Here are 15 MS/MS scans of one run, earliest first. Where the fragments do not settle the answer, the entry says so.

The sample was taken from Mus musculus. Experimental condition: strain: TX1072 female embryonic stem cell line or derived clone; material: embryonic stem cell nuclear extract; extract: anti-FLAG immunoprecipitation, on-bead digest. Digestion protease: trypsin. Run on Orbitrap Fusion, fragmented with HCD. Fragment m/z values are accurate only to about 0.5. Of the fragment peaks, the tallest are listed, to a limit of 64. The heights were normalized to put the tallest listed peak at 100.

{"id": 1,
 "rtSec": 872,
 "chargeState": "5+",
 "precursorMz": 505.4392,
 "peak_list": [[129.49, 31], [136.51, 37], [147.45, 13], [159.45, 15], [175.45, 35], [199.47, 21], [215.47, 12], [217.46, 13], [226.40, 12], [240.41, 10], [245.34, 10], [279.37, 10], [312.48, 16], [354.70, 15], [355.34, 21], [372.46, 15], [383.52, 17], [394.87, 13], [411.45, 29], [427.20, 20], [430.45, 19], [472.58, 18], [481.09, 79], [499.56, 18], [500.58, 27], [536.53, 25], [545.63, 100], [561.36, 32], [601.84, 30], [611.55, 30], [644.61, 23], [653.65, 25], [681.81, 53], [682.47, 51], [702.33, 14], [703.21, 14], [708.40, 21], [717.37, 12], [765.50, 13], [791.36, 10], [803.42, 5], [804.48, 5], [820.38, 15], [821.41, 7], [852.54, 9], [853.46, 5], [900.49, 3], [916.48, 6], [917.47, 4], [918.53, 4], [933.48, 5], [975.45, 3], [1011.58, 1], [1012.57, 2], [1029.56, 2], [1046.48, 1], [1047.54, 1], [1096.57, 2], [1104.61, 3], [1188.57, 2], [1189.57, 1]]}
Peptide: no reliable match

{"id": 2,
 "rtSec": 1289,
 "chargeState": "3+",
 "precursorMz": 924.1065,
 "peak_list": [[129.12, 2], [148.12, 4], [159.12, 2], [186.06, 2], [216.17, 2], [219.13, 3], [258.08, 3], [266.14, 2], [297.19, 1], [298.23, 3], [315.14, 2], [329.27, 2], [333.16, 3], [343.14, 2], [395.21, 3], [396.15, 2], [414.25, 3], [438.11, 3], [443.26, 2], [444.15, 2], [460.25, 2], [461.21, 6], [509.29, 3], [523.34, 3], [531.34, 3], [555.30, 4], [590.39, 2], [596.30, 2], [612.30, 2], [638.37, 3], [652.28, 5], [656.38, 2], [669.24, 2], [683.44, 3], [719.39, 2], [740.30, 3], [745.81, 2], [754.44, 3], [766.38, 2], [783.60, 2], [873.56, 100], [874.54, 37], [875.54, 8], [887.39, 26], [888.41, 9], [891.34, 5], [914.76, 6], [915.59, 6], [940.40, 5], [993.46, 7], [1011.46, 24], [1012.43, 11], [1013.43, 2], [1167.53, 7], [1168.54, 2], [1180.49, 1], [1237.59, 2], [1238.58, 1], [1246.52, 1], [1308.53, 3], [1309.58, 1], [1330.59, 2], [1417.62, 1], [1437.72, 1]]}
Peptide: unknown

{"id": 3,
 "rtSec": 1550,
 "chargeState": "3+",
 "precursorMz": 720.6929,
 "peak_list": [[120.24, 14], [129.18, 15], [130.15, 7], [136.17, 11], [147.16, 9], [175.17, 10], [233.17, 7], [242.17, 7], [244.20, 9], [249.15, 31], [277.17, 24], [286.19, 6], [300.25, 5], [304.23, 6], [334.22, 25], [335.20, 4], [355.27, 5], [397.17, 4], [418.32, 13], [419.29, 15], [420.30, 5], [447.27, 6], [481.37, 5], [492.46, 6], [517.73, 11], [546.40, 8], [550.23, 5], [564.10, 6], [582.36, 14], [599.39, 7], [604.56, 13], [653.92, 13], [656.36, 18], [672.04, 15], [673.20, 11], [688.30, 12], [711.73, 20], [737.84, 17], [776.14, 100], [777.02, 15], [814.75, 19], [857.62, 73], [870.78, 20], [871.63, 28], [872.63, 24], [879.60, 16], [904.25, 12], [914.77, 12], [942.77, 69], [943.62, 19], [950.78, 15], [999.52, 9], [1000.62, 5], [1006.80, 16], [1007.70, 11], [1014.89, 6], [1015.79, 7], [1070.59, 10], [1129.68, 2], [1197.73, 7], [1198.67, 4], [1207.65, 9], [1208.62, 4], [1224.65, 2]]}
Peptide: FEGLYPFVHGEHTSQNR(+14.02)K (prob. 95%)
Assignments:
129.18: y(1)-H2O
136.17: immonium Y
147.16: y(1)
249.15: a(2)
277.17: b(2)
300.25: y(2)-NH3
334.22: b(3)
447.27: b(4)
517.73: y(13)^3+
582.36: a(5)
604.56: y(10)^2+
653.92: y(11)^2+
672.04: y(17)^3+ or b(17)^3+
776.14: y(13)^2+
857.62: y(14)^2+
942.77: y(16)^2+
1070.59: y(9)
1129.68: b(10)-H2O
1207.65: y(10)
1208.62: y(10) M+1

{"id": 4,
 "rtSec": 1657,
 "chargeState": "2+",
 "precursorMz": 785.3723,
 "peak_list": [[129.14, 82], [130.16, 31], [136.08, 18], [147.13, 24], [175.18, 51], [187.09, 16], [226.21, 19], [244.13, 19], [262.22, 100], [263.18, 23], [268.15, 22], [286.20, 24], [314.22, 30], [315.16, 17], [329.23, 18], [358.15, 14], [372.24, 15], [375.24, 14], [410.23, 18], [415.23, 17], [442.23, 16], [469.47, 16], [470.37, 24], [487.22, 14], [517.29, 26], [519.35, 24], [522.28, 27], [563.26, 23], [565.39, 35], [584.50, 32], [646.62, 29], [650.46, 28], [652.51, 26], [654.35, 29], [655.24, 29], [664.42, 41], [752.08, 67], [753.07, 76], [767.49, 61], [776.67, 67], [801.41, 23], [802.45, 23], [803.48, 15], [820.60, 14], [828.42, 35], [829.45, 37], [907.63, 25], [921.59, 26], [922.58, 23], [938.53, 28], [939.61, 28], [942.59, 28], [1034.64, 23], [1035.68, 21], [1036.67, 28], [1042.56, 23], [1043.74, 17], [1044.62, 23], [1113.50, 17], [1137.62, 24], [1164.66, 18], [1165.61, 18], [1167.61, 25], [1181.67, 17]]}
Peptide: DSTETEEQKFLSR (prob. 90%)
Assignments:
175.18: y(1)
262.22: y(2)
286.20: b(3)-H2O
375.24: y(3)
415.23: b(4)-H2O
522.28: y(4)
650.46: y(5)
776.67: parent-H2O^2+
907.63: y(7)
1036.67: y(8)
1137.62: y(9)
1167.61: a(10)

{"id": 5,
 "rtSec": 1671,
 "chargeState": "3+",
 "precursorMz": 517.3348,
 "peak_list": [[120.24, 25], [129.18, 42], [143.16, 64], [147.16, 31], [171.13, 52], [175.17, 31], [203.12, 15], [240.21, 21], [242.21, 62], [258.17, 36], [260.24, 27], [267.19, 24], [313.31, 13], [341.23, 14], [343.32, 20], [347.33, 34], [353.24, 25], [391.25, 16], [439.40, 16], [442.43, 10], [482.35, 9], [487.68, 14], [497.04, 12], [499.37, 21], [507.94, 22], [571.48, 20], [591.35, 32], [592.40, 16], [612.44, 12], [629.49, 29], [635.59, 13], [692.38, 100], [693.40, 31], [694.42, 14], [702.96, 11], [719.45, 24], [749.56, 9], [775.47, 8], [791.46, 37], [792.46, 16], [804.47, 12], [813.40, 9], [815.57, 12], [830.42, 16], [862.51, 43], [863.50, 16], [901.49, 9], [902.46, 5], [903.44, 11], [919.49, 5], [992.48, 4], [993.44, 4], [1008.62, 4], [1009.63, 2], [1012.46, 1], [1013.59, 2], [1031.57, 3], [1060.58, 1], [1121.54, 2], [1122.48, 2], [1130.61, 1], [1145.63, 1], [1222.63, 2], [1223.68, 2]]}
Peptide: R(+14.02)ATHLVTKAKVAIK (prob. 30%)
Assignments:
129.18: y(1)-H2O
143.16: a(1)
147.16: y(1)
242.21: b(2)
260.24: y(2)
313.31: y(3)-H2O
343.32: b(3)
497.04: b(9)^2+
612.44: y(6)-NH3
629.49: y(6)
692.38: b(6)
693.40: b(6) M+1
775.47: b(7)-H2O
992.48: b(9)

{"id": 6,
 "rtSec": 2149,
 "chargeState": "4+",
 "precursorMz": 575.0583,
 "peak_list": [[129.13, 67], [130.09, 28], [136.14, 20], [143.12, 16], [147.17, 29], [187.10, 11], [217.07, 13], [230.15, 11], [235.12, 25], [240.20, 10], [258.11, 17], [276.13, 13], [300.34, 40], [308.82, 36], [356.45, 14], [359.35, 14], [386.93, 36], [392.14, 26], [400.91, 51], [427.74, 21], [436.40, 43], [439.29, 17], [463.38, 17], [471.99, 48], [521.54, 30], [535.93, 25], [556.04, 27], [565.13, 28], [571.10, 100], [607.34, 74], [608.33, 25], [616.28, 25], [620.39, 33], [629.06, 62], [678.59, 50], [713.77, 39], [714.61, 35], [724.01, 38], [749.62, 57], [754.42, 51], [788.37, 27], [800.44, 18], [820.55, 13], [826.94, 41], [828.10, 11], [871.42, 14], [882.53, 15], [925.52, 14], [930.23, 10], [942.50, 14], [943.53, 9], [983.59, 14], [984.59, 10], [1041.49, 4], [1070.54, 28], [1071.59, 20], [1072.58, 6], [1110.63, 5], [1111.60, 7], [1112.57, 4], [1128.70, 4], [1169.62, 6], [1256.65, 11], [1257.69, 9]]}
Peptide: KSREDLAAAVSVSTKFPAYEK (prob. 99%)
Assignments:
129.13: y(1)-H2O
136.14: immonium Y
147.17: y(1)
258.11: y(2)-H2O
276.13: y(2)
308.82: b(5)^2+
400.91: b(7)^2+
436.40: b(8)^2+
439.29: y(3)
471.99: b(9)^2+
521.54: b(10)^2+
535.93: y(9)^2+
565.13: b(11)^2+
607.34: y(5)
608.33: y(5) M+1
616.28: b(5)
629.06: y(11)^2+
678.59: y(12)^2+
713.77: y(13)^2+
724.01: y(20)^3+
749.62: y(14)^2+
754.42: y(6)
800.44: b(7)
871.42: b(8)
882.53: y(7)
925.52: b(9)-NH3
930.23: b(18)^2+
942.50: b(9)
943.53: b(9) M+1
983.59: y(8)
984.59: y(8) M+1
1070.54: y(9)
1071.59: y(9) M+1
1110.63: b(11)-H2O
1111.60: b(11)-NH3
1112.57: b(11)-NH3 M+1
1128.70: b(11)
1169.62: y(10)
1256.65: y(11)
1257.69: y(11) M+1

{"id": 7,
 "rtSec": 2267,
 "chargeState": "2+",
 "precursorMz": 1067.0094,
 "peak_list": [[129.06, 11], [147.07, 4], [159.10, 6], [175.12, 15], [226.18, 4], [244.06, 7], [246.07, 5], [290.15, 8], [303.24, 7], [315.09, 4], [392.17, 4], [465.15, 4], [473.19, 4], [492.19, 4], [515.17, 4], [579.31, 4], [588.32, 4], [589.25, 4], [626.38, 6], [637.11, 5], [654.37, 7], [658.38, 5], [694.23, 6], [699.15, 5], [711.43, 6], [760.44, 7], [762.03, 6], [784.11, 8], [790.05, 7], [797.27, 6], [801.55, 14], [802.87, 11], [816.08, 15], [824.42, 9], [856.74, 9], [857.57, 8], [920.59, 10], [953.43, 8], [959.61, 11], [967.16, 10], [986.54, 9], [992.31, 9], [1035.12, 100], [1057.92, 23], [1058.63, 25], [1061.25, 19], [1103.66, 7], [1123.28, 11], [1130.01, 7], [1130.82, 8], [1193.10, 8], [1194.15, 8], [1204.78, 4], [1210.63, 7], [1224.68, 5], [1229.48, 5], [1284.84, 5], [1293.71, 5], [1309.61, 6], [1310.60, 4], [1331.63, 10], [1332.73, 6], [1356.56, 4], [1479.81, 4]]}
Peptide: QER(+14.02)MRSREDEDALEQAR (prob. 20%); QERMR(+14.02)SREDEDALEQAR (prob. 20%); QERMRSR(+14.02)EDEDALEQAR (prob. 20%)
Same sequence; the site is what is uncertain.
Assignments (top candidate):
175.12: y(1)
246.07: y(2)
579.31: y(10)-H2O^2+
588.32: y(10)^2+
816.08: b(13)^2+
1057.92: parent-H2O^2+
1331.63: y(11) or b(10)

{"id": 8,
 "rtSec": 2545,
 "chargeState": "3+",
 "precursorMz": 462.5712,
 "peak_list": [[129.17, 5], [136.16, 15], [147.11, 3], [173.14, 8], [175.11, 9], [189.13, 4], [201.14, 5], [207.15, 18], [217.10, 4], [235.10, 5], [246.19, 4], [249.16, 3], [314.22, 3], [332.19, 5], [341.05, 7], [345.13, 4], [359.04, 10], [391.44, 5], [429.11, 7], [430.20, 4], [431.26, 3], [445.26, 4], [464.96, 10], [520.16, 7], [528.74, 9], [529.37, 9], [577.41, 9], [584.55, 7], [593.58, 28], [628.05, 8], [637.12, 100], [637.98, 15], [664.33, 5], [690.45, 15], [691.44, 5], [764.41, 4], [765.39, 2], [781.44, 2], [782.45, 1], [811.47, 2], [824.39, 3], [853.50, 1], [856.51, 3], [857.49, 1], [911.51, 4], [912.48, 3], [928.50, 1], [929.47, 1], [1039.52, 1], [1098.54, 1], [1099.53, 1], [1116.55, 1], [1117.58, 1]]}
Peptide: ISEQFSAMFR(+14.02)R (prob. 85%); ISEQFSAMFRR(+14.02) (prob. 10%)
Same sequence; the site is what is uncertain.
Assignments (top candidate):
175.11: y(1)
201.14: b(2)
345.13: y(2)
391.44: y(6)^2+
464.96: y(7)^2+
528.74: y(8)^2+
593.58: y(9)^2+
637.12: y(10)^2+
764.41: y(6)-NH3
765.39: y(6)-NH3 M+1
781.44: y(6)
911.51: y(7)-NH3
912.48: y(7)-NH3 M+1
928.50: y(7)
929.47: y(7) M+1

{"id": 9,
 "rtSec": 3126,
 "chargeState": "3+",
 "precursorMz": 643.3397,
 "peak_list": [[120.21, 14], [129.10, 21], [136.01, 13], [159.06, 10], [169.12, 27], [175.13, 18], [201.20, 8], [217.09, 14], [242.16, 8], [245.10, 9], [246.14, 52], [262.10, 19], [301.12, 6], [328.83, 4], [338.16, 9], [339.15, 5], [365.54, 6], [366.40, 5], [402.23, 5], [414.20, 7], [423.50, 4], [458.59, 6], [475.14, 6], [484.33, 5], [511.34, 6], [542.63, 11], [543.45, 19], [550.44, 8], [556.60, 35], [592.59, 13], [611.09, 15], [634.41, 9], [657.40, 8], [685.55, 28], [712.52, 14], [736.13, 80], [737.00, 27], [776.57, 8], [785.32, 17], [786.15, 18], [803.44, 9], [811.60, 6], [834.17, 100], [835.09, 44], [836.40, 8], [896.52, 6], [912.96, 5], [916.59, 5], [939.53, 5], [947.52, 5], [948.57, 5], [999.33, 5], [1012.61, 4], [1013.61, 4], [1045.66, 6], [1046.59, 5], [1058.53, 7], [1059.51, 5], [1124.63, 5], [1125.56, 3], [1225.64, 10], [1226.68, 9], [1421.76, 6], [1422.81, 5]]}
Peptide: DKGSPATRAQLFPAEPSR (prob. 45%)
Assignments:
120.21: immonium F
175.13: y(1)
245.10: y(2)-NH3 or y(4)^2+
262.10: y(2)
301.12: b(3)
328.83: y(6)^2+
402.23: y(7)^2+
543.45: y(15)^3+
657.40: b(7)
685.55: b(13)^2+
776.57: b(15)-H2O^2+
803.44: y(7)
834.17: b(16)^2+
916.59: y(8)
1012.61: b(10)

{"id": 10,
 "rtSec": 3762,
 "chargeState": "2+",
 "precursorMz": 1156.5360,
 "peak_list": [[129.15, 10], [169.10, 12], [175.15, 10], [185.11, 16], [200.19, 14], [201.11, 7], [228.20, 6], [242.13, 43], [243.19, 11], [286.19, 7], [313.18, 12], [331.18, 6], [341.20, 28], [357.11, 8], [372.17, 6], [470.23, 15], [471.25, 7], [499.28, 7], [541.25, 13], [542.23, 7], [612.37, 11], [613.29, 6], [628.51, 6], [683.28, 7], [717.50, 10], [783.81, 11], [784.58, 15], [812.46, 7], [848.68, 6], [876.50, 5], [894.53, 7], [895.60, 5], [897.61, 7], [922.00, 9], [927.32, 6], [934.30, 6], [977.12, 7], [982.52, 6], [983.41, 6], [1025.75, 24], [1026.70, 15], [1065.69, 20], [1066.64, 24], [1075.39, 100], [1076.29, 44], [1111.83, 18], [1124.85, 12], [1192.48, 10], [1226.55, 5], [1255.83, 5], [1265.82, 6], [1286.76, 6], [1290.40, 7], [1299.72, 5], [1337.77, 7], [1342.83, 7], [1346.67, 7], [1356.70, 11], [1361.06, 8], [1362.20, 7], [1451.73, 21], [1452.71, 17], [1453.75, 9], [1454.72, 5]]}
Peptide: no peptide assigned

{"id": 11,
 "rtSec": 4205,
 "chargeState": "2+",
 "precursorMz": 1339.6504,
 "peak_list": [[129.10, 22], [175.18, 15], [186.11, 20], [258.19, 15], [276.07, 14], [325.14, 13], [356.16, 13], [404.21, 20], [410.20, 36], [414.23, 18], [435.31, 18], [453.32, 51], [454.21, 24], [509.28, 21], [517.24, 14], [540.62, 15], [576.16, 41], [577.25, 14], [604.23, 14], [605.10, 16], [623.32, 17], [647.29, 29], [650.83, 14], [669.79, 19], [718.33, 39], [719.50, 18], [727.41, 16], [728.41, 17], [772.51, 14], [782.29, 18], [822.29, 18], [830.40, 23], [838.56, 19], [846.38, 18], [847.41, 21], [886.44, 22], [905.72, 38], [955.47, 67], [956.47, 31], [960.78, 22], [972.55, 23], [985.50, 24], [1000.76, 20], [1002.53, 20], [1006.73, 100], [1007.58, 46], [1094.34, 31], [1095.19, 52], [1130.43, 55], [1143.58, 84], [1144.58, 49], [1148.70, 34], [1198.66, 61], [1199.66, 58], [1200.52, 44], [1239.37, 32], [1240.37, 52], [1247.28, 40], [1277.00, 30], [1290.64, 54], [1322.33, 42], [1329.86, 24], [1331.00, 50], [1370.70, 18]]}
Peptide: no confident match

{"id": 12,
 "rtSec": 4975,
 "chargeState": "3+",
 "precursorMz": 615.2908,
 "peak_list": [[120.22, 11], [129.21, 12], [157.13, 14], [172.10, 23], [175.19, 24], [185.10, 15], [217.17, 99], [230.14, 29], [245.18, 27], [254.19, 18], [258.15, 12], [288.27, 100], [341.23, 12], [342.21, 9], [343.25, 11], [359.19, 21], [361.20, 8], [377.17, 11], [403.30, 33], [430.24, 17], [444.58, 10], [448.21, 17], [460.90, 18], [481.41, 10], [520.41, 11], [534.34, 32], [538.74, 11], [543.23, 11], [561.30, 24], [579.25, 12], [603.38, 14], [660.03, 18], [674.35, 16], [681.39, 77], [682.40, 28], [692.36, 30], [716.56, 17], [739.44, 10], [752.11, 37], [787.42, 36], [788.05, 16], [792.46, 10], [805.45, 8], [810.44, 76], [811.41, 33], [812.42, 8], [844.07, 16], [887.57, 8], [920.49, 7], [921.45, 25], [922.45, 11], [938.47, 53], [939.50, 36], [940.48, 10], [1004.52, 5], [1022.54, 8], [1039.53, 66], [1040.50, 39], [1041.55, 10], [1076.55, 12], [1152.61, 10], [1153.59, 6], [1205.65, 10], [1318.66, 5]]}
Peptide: MISSSDAITQEFMDLR (prob. 99%)
Assignments:
120.22: immonium F
157.13: y(1)-H2O
175.19: y(1)
217.17: a(2)
245.18: b(2)
288.27: y(2)
341.23: y(5)^2+
403.30: y(3)
520.41: y(8)^2+
534.34: y(4)
603.38: b(6)-H2O or y(10)-H2O^2+
674.35: b(7)-H2O
681.39: y(5)
682.40: y(5) M+1
692.36: b(7)
787.42: b(8)-H2O
792.46: y(6)-H2O
805.45: b(8)
810.44: y(6)
811.41: y(6) M+1
920.49: y(7)-H2O
921.45: y(7)-NH3
922.45: y(7)-NH3 M+1
938.47: y(7)
939.50: y(7) M+1
1022.54: y(8)-NH3
1039.53: y(8)
1040.50: y(8) M+1
1152.61: y(9)
1153.59: y(9) M+1
1205.65: y(10)-H2O

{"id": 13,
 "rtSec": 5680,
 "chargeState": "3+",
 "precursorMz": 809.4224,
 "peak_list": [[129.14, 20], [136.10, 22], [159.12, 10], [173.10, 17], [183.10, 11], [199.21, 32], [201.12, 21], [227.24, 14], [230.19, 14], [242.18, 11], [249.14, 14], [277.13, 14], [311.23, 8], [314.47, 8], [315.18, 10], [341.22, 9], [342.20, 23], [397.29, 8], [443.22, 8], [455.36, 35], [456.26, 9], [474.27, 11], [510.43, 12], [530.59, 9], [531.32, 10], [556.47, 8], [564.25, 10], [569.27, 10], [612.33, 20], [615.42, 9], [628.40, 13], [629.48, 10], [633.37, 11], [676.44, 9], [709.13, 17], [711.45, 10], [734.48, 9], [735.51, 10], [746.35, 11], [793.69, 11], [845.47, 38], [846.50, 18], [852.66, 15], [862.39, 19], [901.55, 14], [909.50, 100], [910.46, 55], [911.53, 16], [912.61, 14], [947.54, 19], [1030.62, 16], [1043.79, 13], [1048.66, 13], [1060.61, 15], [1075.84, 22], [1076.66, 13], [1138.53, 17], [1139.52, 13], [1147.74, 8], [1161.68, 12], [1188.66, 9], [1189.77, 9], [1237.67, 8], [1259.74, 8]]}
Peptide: not identified

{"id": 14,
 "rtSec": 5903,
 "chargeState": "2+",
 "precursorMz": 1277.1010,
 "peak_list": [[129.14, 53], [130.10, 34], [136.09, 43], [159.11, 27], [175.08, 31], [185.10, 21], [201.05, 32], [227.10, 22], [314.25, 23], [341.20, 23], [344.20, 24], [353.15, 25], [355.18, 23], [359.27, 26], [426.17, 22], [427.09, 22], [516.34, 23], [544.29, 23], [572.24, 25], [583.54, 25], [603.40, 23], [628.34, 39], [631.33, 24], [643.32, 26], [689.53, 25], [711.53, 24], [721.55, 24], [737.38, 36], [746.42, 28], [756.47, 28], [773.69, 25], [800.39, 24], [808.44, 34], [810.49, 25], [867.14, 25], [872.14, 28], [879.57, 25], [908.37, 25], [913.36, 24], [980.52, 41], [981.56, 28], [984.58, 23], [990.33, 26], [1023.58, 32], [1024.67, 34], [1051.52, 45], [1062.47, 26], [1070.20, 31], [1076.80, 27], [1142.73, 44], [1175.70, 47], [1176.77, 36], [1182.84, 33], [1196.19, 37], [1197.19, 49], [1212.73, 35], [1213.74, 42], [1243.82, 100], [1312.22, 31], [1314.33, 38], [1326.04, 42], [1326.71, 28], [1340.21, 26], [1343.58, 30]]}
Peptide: unknown

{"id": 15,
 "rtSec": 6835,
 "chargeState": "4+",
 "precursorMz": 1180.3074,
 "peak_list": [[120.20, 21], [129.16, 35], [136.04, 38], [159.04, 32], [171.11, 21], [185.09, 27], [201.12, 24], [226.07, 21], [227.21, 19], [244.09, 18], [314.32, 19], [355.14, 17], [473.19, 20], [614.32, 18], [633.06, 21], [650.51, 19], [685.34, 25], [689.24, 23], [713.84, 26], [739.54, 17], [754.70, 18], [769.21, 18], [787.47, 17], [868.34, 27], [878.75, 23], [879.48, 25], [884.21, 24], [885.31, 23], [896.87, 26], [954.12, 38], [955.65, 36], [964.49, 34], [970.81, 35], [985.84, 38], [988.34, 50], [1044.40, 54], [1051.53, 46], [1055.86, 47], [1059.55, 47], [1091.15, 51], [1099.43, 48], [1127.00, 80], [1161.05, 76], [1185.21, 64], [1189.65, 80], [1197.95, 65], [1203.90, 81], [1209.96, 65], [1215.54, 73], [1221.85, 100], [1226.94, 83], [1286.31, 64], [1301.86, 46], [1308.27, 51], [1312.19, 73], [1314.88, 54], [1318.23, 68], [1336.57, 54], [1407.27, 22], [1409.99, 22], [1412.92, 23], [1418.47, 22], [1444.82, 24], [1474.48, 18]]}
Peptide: none found